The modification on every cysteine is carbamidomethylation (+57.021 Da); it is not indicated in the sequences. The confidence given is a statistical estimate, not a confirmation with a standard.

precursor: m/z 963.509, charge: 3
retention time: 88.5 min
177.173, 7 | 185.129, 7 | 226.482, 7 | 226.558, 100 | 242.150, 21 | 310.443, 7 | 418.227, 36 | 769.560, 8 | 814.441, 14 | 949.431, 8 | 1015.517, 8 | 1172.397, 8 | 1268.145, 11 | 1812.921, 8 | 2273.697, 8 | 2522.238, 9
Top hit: ALGLTFFSERPGNVLTAVNSPEGIPSSK (60%)
Precursor neutral mass: 2887.505 Da
Fragment ions: {"y4": 418.227, "y8": 814.441, "y10": 1015.517, "b2": 185.129, "b3": 242.150}

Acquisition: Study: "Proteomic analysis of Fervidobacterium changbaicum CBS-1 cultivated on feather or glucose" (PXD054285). Organism: Fervidobacterium changbaicum. Sample conditions: strain: CBS-1; genome: CP026721. Digested with trypsin. The mass spectrometer was Orbitrap Exploris 480.